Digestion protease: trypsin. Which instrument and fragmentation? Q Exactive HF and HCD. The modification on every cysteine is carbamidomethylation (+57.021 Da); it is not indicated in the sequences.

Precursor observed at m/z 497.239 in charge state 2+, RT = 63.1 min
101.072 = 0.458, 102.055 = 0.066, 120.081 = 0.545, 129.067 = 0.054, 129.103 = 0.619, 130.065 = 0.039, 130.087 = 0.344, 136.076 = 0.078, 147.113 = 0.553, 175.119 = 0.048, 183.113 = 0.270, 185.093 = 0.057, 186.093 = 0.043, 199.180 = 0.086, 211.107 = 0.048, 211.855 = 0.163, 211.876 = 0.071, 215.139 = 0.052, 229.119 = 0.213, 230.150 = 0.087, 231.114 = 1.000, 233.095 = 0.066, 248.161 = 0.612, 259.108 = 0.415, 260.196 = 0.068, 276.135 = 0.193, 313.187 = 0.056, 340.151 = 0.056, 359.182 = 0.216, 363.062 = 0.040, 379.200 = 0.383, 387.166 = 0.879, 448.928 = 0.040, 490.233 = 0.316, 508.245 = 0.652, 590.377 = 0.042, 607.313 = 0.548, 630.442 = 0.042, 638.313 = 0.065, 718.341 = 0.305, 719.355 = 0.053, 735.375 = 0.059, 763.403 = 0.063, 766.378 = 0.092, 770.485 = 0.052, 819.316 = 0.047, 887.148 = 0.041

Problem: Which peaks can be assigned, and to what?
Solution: a2 (231.114); b3 (387.166); y4 (508.245); y1-H2O (129.103); y2 (248.161); y1 (147.113); y5 (607.313); imm. F (120.081); imm. Q (101.072); b2 (259.108); y3 (379.200); y1-NH3 (130.087); y4-H2O (490.233); y6-NH3 (718.341); y6-H2O(2+) (359.182); internal VE (229.119); internal FQ (276.135); y2-H2O (230.150); internal MT (233.095); imm. E (102.055); y6 (735.375); internal VE-H2O (211.107)

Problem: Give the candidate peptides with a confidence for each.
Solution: (-17.03)-QFQVEMTK, very strong, 99%

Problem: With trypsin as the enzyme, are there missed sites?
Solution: No missed sites.

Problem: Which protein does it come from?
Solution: ABC-type transport system, oligopeptide-family extracellular solute-binding protein (oppA, Q18A51), residues 469 to 476.

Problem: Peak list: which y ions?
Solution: y1, y2, y3, y4, y5 and y6.